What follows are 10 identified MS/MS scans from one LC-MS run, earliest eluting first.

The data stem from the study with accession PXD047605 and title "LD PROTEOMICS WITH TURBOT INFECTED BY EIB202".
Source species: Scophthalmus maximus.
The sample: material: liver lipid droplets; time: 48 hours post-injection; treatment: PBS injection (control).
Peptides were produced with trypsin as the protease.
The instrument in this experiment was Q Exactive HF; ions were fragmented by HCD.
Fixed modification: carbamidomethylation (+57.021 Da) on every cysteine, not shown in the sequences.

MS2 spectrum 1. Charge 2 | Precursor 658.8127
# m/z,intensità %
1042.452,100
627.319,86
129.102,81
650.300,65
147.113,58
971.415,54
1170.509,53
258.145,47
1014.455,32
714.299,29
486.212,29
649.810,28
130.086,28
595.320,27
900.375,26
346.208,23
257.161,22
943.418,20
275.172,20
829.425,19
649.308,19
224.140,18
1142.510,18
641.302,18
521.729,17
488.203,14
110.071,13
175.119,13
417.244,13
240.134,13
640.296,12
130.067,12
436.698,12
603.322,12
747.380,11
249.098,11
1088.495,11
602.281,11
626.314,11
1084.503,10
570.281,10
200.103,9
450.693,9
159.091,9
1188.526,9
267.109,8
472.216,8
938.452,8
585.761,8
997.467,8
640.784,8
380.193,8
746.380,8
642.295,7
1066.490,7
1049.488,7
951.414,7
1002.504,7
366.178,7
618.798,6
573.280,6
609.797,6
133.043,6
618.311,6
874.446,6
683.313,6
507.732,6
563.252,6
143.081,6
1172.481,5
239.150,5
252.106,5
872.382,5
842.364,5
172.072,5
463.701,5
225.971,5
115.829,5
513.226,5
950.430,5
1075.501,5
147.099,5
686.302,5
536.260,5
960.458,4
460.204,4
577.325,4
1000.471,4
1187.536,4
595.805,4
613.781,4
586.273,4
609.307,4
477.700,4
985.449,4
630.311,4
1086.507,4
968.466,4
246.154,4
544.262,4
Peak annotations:
* 129.102 = y1-H2O
* 130.086 = y1-NH3
* 133.043 = imm C(cam)
* 143.081 = internal-AA
* 147.113 = y1
* 159.091 = imm W
* 172.072 = b2
* 200.103 = internal-AQ
* 257.161 = y2-H2O
* 258.145 = y2-NH3
* 275.172 = y2
* 346.208 = y3
* 417.244 = y4
* 450.693 = b7²⁺
* 477.700 = b8-NH3²⁺
* 486.212 = b8²⁺
* 488.203 = b4
* 521.729 = b9²⁺
* 573.280 = y9²⁺
* 585.761 = b10²⁺
* 603.322 = y5
* 649.810 = parent-H2O²⁺
* 650.300 = parent-NH3²⁺
* 683.313 = internal-PEWAAQ
* 686.302 = a6
* 714.299 = b6
* 829.425 = y7
* 872.382 = a7
* 900.375 = b7
* 943.418 = a8
* 971.415 = b8
* 1014.455 = a9
* 1042.452 = b9
* 1142.510 = a10
* 1170.509 = b10
Hits: {"GNCRPEWAAQK": 0.99}
Molecular formula: C55H85N19O17S
Monoisotopic mass: 1315.6092 Da
Bond coverage: 7 of 10
Measured neutral mass: 1315.611 Da
Order not shown by the fragments: G1-N2, C3-R4, P5-E6

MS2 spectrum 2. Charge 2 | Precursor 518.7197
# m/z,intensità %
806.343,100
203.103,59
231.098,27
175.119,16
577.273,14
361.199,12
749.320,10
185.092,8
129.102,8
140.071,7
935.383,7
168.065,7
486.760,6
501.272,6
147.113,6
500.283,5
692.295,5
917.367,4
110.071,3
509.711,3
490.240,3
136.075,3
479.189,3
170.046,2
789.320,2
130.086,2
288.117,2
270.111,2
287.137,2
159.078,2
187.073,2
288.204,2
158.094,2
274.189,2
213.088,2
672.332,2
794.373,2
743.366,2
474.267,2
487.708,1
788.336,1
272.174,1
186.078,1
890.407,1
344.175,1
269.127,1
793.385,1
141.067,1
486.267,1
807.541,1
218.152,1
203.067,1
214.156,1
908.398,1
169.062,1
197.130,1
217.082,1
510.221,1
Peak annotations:
* 158.094 = y1-NH3
* 175.119 = y1
* 203.067 = internal-DS
* 203.103 = a2
* 213.088 = b2-H2O
* 217.082 = internal-SE
* 231.098 = b2
* 270.111 = b3-H2O
* 288.117 = b3
* 344.175 = y2-NH3
* 361.199 = y2
* 490.240 = y3
* 509.711 = parent-H2O²⁺
* 577.273 = y4
* 692.295 = y5
* 749.320 = y6
* 788.336 = y7-H2O
* 789.320 = y7-NH3
* 806.343 = y7
* 917.367 = y8-H2O
* 935.383 = y8
Hits: {"TEGGDSEWR": 0.99}
Molecular formula: C42H61N13O18
Monoisotopic mass: 1035.4258 Da
Bond coverage: 8 of 8
Measured neutral mass: 1035.425 Da
Order not shown by the fragments: none

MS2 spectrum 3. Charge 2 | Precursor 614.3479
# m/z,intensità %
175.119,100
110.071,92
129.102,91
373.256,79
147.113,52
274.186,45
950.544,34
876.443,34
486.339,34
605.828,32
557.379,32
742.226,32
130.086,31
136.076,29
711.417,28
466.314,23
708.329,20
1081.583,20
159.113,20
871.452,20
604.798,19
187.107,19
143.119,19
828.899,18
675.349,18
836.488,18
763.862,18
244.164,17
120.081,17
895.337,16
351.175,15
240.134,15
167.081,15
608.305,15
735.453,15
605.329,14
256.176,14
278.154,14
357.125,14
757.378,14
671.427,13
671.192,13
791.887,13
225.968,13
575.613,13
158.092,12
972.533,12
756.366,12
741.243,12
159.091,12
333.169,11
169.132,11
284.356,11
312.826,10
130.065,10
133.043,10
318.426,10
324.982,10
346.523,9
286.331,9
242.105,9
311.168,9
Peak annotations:
* 129.102 = y1-H2O
* 130.086 = y1-NH3
* 147.113 = y1
* 256.176 = b2
* 278.154 = y2
* 333.169 = y6²⁺
* 466.314 = b4
* 735.453 = b7
* 950.544 = b9
* 1081.583 = b10
Hits: {"RVPLPTATNMK": 0.99}
Molecular formula: C53H94N16O15S
Monoisotopic mass: 1226.6805 Da
Bond coverage: 6 of 10
Measured neutral mass: 1226.681 Da
Order not shown by the fragments: R1-V2, P3-L4, T6-A7, T8-N9

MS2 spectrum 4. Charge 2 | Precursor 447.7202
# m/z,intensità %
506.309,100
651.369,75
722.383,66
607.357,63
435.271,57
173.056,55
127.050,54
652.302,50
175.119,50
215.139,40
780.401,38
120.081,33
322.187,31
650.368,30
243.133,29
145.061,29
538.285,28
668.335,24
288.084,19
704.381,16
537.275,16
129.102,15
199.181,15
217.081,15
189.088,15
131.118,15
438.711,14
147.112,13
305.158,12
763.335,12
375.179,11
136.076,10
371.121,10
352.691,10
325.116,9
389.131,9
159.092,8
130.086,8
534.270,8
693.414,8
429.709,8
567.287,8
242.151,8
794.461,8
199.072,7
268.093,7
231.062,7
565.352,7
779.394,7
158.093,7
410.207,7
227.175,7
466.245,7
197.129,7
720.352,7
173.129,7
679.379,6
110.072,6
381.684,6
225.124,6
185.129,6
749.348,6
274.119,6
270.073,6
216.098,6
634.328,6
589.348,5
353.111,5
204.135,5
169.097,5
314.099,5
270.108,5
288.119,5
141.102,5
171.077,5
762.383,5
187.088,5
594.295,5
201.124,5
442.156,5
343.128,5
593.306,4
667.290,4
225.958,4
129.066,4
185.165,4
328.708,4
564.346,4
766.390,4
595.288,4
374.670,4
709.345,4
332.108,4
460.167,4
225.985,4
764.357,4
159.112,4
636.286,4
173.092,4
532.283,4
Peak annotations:
* 120.081 = imm F
* 145.061 = a2
* 158.093 = y1-NH3
* 173.056 = b2
* 173.092 = internal-TA
* 175.119 = y1
* 185.129 = internal-AL
* 189.088 = internal-DT-CO
* 199.072 = internal-DT-H2O
* 217.081 = internal-DT
* 231.062 = internal-DD
* 270.073 = b3-H2O
* 270.108 = internal-DTA-H2O
* 288.084 = b3
* 288.119 = internal-DTA
* 305.158 = y2-NH3
* 314.099 = internal-DDT-H2O
* 322.187 = y2
* 332.108 = internal-DDT
* 352.691 = y6-H2O²⁺
* 371.121 = b4-H2O
* 389.131 = b4
* 410.207 = y7-H2O²⁺
* 435.271 = y3
* 438.711 = parent-H2O²⁺
* 442.156 = b5-H2O
* 460.167 = b5
* 506.309 = y4
* 589.348 = y5-H2O
* 607.357 = y5
* 722.383 = y6
Hits: {"GDDTALFR": 0.99}
Molecular formula: C38H59N11O14
Monoisotopic mass: 893.4243 Da
Bond coverage: 6 of 7
Measured neutral mass: 893.426 Da
Order not shown by the fragments: G1-D2

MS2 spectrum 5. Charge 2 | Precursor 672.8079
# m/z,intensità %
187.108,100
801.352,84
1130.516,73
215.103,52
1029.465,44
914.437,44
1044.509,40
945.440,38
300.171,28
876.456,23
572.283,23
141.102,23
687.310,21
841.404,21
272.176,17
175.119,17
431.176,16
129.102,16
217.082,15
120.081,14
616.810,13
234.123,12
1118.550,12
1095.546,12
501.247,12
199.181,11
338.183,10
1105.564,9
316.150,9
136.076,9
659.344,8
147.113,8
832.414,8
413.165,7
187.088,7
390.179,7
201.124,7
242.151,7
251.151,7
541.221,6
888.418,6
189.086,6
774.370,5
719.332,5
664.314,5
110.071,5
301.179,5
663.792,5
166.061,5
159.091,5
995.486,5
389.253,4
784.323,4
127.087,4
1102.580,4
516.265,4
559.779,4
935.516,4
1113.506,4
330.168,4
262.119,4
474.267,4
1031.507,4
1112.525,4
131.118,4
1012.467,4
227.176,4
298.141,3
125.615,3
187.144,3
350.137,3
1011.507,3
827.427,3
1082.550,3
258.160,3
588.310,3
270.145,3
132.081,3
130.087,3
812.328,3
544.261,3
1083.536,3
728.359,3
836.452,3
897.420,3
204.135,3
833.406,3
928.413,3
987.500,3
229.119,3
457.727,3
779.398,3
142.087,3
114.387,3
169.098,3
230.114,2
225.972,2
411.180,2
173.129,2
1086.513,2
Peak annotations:
* 136.076 = imm Y
* 173.129 = internal-VT-CO
* 175.119 = y1
* 187.108 = a2
* 189.086 = internal-TD-CO
* 201.124 = internal-VT
* 215.103 = b2
* 217.082 = internal-TD
* 229.119 = internal-DI
* 298.141 = b3-H2O
* 316.150 = b3
* 330.168 = internal-TDI
* 338.183 = y2
* 350.137 = internal-DAY
* 413.165 = b4-H2O
* 431.176 = b4
* 457.727 = y7²⁺
* 501.247 = y3
* 516.265 = a5
* 544.261 = b5
* 572.283 = y4
* 687.310 = y5
* 784.323 = y6-NH3
* 801.352 = y6
* 914.437 = y7
* 1029.465 = y8
* 1130.516 = y9
Hits: {"DVTDINDAYYR": 0.99}
Molecular formula: C58H85N15O22
Monoisotopic mass: 1343.5994 Da
Bond coverage: 9 of 10
Measured neutral mass: 1343.601 Da
Order not shown by the fragments: D1-V2

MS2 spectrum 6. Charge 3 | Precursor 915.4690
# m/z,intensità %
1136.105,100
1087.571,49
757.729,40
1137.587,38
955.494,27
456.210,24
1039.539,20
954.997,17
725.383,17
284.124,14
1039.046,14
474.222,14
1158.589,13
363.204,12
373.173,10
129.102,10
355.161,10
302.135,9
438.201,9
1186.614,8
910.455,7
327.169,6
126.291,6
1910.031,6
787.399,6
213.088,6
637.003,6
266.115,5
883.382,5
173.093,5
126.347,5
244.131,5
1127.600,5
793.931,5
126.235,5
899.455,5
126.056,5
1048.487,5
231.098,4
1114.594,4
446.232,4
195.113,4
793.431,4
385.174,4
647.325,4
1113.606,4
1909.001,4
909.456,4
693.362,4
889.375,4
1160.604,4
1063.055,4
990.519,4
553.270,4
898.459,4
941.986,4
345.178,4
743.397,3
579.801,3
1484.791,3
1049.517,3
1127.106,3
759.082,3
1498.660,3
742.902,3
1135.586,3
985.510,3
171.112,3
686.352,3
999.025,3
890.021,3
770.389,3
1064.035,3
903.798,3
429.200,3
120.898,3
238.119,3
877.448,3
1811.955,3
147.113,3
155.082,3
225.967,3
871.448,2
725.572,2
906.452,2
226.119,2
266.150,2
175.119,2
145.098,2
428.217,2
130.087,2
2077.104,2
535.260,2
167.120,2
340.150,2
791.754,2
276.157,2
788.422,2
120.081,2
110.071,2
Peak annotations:
* 129.102 = y1-H2O
* 130.087 = y1-NH3
* 145.098 = internal-TA-CO
* 147.113 = y1
* 155.082 = internal-TA-H2O
* 167.120 = internal-PP-CO
* 173.093 = internal-TA
* 195.113 = internal-PP
* 213.088 = b2-H2O
* 226.119 = internal-TAA-H2O
* 231.098 = b2
* 244.131 = internal-TAA
* 266.150 = internal-PPA
* 276.157 = y2
* 284.124 = b3-H2O
* 302.135 = b3
* 345.178 = a4
* 355.161 = b4-H2O
* 363.204 = internal-PPPA
* 373.173 = b4
* 429.200 = internal-ETPT
* 456.210 = b5-H2O
* 474.222 = b5
* 553.270 = b6-H2O
* 579.801 = y10²⁺
* 647.325 = y5
* 742.902 = y13²⁺
* 743.397 = y13²⁺ isotope
* 793.431 = y14²⁺
* 793.931 = y14²⁺ isotope
* 906.452 = y16²⁺
* 909.456 = parent-H2O³⁺
* 954.997 = y17²⁺
* 955.494 = y17²⁺ isotope
* 990.519 = y18²⁺
* 1039.046 = y19²⁺
* 1039.539 = y19²⁺ isotope
* 1087.571 = y20²⁺
* 1127.106 = y21-H2O²⁺
* 1127.600 = y21-NH3²⁺
* 1136.105 = y21²⁺
* 1158.589 = y10
* 1186.614 = y22²⁺
* 1484.791 = y13
* 1811.955 = y16
* 1909.001 = y17
* 2077.104 = y19
Hits: {"ETAATPPPAPPETPTKPALTEEELEK": 0.99}
Molecular formula: C121H194N28O44
Monoisotopic mass: 2743.3804 Da
Bond coverage: 15 of 25
Measured neutral mass: 2743.385 Da
Order not shown by the fragments: E1-T2, P11-E12, P14-K16, P17-E21, E22-L24

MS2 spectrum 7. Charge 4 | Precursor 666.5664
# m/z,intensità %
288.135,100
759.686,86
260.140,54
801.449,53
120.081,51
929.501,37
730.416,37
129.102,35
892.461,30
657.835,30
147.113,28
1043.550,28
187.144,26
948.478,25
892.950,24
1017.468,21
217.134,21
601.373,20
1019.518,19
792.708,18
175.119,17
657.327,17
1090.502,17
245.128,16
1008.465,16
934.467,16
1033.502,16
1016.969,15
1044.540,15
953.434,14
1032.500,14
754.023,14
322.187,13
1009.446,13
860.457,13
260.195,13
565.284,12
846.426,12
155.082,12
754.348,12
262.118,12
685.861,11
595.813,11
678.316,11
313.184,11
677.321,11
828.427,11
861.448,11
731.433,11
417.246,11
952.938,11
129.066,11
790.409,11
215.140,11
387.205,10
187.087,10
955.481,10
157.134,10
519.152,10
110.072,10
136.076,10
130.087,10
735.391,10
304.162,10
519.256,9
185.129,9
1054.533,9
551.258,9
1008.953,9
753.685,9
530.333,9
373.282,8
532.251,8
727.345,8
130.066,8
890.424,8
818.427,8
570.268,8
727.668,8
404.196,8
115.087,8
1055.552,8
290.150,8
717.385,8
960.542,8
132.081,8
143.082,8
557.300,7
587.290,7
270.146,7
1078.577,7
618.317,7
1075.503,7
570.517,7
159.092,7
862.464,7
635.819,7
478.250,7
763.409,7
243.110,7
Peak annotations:
* 110.072 = imm H
* 120.081 = imm F
* 129.102 = y1-H2O
* 130.087 = y1-NH3
* 136.076 = imm Y
* 147.113 = y1
* 159.092 = imm W
* 260.140 = a2
* 260.195 = y2
* 288.135 = b2
* 387.205 = b3
* 478.250 = y8²⁺
* 678.316 = y16³⁺
* 727.345 = y17³⁺
* 759.686 = y18³⁺
* 792.708 = y19³⁺
* 818.427 = y7
* 952.938 = y15²⁺
* 953.434 = y15²⁺ isotope
* 955.481 = y8
* 1008.465 = y16-NH3²⁺
* 1016.969 = y16²⁺
* 1017.468 = y16²⁺ isotope
* 1054.533 = y9
* 1090.502 = y17²⁺
Hits: {"TWVPFQDQCYHFVHGEEDKIK": 0.99}
Molecular formula: C122H171N31O35S
Monoisotopic mass: 2662.2275 Da
Bond coverage: 10 of 20
Measured neutral mass: 2662.236 Da
Order not shown by the fragments: T1-W2, D7-F12, G15-K19
Another precursor seems to contribute: AAFNQAEALIER/2 at m/z 666.85, with b2 143.082, y1 175.119, b3 290.150, y2 304.162, b4 404.196, y3 417.246, y4 530.333, b5 532.251, y6 730.416, y7 801.449, y8 929.501, y9 1043.550

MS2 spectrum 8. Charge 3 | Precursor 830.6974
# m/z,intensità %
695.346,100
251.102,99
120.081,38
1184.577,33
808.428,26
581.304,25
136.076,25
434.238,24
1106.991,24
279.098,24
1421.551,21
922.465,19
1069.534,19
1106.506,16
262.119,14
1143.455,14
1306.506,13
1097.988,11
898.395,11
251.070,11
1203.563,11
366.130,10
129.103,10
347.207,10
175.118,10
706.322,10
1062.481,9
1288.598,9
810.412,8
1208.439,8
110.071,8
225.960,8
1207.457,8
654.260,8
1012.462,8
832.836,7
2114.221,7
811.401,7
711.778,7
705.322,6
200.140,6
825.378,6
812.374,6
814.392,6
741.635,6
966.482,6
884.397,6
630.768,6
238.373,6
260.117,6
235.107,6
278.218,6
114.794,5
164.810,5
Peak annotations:
* 110.071 = imm H
* 120.081 = imm F
* 136.076 = imm Y
* 175.118 = y1
* 235.107 = internal-FS
* 251.102 = a2
* 262.119 = internal-FN
* 279.098 = b2
* 347.207 = y3
* 366.130 = b3
* 434.238 = y4
* 581.304 = y5
* 695.346 = y6
* 808.428 = y7
* 832.836 = b15-H2O²⁺
* 922.465 = y8
* 1069.534 = y9
* 1097.988 = y20-NH3²⁺
* 1106.506 = y20²⁺
* 1184.577 = y10
* 1207.457 = b11
* 1306.506 = b12
* 1421.551 = b13
Hits: {"DYSDEGTHTSNVDFNINFSTAR": 0.99}
Molecular formula: C105H152N30O41
Monoisotopic mass: 2489.0731 Da
Bond coverage: 12 of 21
Measured neutral mass: 2489.070 Da
Order not shown by the fragments: D1-Y2, D4-N11, T20-A21

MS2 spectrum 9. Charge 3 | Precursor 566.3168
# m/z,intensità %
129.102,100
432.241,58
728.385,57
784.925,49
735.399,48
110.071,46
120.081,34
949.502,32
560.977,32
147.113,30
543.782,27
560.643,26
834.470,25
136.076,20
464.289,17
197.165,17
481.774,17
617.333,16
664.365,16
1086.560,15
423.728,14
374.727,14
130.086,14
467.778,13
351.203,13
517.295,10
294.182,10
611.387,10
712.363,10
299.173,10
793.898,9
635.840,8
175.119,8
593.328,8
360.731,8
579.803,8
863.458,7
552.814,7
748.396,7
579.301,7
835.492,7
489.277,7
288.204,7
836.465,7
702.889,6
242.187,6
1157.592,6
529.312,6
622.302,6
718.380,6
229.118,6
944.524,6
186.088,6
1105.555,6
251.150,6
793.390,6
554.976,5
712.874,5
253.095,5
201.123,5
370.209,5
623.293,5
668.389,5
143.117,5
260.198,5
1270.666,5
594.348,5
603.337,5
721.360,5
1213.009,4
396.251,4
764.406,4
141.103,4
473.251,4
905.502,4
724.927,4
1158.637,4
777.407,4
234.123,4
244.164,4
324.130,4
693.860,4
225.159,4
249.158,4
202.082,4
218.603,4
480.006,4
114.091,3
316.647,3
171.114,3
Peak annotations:
* 110.071 = imm H
* 120.081 = imm F
* 129.102 = y1-H2O
* 130.086 = y1-NH3
* 141.103 = b3-H2O²⁺
* 143.117 = internal-LG-CO
* 147.113 = y1
* 171.114 = internal-LG
* 186.088 = internal-GQ
* 225.159 = b2-NH3
* 242.187 = b2
* 253.095 = internal-HD
* 294.182 = y2
* 299.173 = internal-LGQ
* 324.130 = internal-AHD
* 351.203 = y3
* 370.209 = internal-GQLA
* 374.727 = b7²⁺
* 423.728 = b8-NH3²⁺
* 432.241 = b8²⁺
* 464.289 = y4
* 481.774 = b9²⁺
* 517.295 = b10²⁺
* 543.782 = y10²⁺
* 552.814 = b11²⁺
* 560.643 = parent-NH3³⁺
* 560.977 = parent-NH3³⁺ isotope
* 579.301 = y11²⁺
* 579.803 = y11²⁺ isotope
* 593.328 = y5
* 611.387 = b6
* 617.333 = b12²⁺
* 635.840 = y12²⁺
* 664.365 = y6
* 718.380 = y7-NH3
* 728.385 = y14²⁺
* 735.399 = y7
* 784.925 = y15²⁺
* 834.470 = y8
* 944.524 = b9-H2O
* 949.502 = y9
* 1086.560 = y10
* 1157.592 = y11
* 1270.666 = y12
Hits: {"KLGQLAHDVAAELGFK": 0.99}
Molecular formula: C77H125N21O22
Monoisotopic mass: 1695.9308 Da
Bond coverage: 14 of 15
Measured neutral mass: 1695.929 Da
Order not shown by the fragments: G3-Q4

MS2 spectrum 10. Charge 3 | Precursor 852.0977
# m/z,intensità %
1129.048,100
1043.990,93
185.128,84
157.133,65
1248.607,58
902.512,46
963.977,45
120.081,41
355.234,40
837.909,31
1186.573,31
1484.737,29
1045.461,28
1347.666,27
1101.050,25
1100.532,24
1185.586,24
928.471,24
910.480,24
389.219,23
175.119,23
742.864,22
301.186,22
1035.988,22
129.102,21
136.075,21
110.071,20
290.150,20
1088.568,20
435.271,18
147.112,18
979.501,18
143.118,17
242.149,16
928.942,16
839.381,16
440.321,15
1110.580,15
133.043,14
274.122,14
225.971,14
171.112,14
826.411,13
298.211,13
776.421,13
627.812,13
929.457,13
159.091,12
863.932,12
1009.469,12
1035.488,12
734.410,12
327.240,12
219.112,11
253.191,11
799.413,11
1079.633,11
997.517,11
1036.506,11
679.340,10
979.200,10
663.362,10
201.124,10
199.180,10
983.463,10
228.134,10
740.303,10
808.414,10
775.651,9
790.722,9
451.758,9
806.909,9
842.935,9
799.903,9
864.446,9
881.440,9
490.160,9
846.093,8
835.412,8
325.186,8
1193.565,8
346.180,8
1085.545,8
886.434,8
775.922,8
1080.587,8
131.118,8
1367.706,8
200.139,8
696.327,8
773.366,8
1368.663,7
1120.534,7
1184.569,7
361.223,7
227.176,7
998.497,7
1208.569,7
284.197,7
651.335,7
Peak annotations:
* 110.071 = imm H
* 120.081 = imm F
* 133.043 = imm C(cam)
* 143.118 = internal-LG-CO
* 157.133 = a2
* 171.112 = internal-LG
* 175.119 = y1
* 185.128 = b2
* 199.180 = internal-LL-CO
* 227.176 = internal-LL
* 274.122 = internal-LC
* 284.197 = internal-LLG
* 298.211 = b3
* 327.240 = a4
* 355.234 = b4
* 435.271 = y3
* 451.758 = y8²⁺
* 490.160 = internal-CAEE
* 734.410 = y6
* 742.864 = y13²⁺
* 790.722 = y21³⁺
* 799.413 = y14²⁺
* 846.093 = parent-H2O³⁺
* 863.932 = y15²⁺
* 902.512 = y8
* 928.471 = y16²⁺
* 963.977 = y17²⁺
* 1035.488 = y18-NH3²⁺
* 1035.988 = y18-NH3²⁺ isotope
* 1043.990 = y18²⁺
* 1088.568 = y10
* 1100.532 = y19²⁺
* 1120.534 = y20-NH3²⁺
* 1129.048 = y20²⁺
* 1185.586 = y21²⁺
* 1248.607 = y11
* 1347.666 = y12
* 1484.737 = y13
Hits: {"ALLGLCAEEIHVCGEPAAIDFIR": 0.99}
Molecular formula: C112H180N30O34S2
Monoisotopic mass: 2553.2720 Da
Bond coverage: 16 of 22
Measured neutral mass: 2553.271 Da
Order not shown by the fragments: A1-L2, G14-E15, P16-A17, A18-D20, F21-I22